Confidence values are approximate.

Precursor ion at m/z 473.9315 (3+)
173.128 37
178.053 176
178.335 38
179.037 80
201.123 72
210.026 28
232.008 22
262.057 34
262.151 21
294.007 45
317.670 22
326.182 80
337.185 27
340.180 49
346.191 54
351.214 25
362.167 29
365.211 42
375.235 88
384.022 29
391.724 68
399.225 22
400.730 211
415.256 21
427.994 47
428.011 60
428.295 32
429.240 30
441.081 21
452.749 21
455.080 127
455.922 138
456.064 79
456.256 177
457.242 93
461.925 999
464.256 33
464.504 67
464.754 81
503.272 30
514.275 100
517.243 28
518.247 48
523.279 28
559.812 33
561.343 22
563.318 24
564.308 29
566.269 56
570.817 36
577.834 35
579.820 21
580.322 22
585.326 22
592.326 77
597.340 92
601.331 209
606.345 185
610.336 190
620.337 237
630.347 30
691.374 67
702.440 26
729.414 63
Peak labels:
ion	m/z
y6	620.337
y12-H2O(2+)	601.331
y12(2+)	610.336
y3	375.235
b2	201.123
y7	691.374
b7	729.414
y7(2+)	346.191
a2	173.128
y11(2+)	559.812
b6	630.347
y10(2+)	503.272
y7-H2O(2+)	337.185
y5	563.318
y2	262.151
b4	415.256
y9(2+)	452.749
Best match: SLTITNVAGSTLSR (0.99)
Monoisotopic mass: 1418.7729 Da
Bond coverage: 10 of 13
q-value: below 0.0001
Protein match: Glutamine--fructose-6-phosphate aminotransferase [isomerizing] (glmS, P64227)
Order not fixed by the main ion series: S1-L2, S10-T11, S13-R14

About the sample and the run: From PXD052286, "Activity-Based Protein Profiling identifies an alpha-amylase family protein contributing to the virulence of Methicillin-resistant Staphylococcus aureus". Species sampled: Staphylococcus aureus. Activity-based protein profiling was used to find active retaining glycosidases in methicillin-resistant Staphylococcus aureus as possible drug targets. Live USA300 JE2 cells were labelled with a cocktail of three biotinylated glycosidase probes or with DMSO vehicle, in three biological replicates, and the probe-bound proteins were enriched on streptavidin and identified by LC-MS/MS. Candidate enzymes were then tested by CRISPRi silencing for growth, biofilm formation and virulence. The sample: strain: USA300 JE2; material: cells; medium: tryptic soy agar with 100 mM MgCl2; time: 24 h growth; extract: streptavidin enrichment of probe-labelled proteins. The digesting enzyme was trypsin. Fragmentation: CID; instrument: LTQ Orbitrap.